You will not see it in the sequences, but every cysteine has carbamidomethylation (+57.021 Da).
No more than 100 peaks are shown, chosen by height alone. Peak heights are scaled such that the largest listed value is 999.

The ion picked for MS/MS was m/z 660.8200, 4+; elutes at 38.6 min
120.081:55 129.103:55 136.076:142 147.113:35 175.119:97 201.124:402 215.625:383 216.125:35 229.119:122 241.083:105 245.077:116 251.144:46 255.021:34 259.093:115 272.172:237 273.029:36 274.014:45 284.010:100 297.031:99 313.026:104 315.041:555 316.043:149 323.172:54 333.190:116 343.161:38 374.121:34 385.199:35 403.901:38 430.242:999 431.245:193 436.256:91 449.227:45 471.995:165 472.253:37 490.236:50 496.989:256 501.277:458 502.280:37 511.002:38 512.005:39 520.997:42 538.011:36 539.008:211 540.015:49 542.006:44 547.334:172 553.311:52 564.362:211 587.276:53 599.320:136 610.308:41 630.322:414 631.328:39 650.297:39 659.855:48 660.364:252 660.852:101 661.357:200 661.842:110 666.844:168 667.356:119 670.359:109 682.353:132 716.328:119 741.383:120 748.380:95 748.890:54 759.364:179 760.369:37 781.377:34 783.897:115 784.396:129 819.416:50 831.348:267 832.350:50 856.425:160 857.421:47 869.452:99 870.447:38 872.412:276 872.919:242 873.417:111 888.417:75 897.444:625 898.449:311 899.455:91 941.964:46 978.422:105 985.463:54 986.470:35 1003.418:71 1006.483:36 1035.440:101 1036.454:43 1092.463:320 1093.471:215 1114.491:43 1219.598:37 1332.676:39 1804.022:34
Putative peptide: IRGPEESQPPQLYAADEEEAPGTR
ID confidence: secure
Formula: C112H174N32O42
Monoisotopic mass: 2639.2463 Da
Precursor error: +1.7 ppm
Protein's organism: Homo sapiens
Neutral mass: 2639.251 Da
Stretches of unproven order: I1-E5, P9-Q11, G22-T23
Explained peaks: 136.076 (imm(Y)), 175.119 (y1), 215.625 (y4²⁺), 216.125 (y4²⁺ M+1), 241.083 (int. EE-H2O), 245.077 (int. DE), 251.144 (y5²⁺), 259.093 (int. EE), 323.172 (int. QPP), 333.190 (y3), 374.121 (int. DEE), 385.199 (b7²⁺), 430.242 (y4), 431.245 (y4 M+1), 436.256 (int. PPQL), 449.227 (b8²⁺), 501.277 (y5), 502.280 (y5 M+1), 553.311 (b5), 599.320 (int. PPQLY), 610.308 (b11²⁺), 630.322 (y6), 631.328 (y6 M+1), 666.844 (b12²⁺), 670.359 (int. PPQLYA), 682.353 (b6), 748.380 (b13²⁺), 759.364 (y7), 760.369 (y7 M+1), 783.897 (b14²⁺), 784.396 (b14²⁺ M+1), 819.416 (b15²⁺), 869.452 (a8), 872.412 (y16²⁺), 872.919 (y16²⁺ M+1), 873.417 (y16²⁺ M+2), 888.417 (y8), 897.444 (b8), 898.449 (b8 M+1), 899.455 (b8 M+2), 1003.418 (y9), 1219.598 (b11), 1332.676 (b12)

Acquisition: Derived from Homo sapiens. The protein sample was treated with trypsin for digestion. Fragmentation was done with HCD.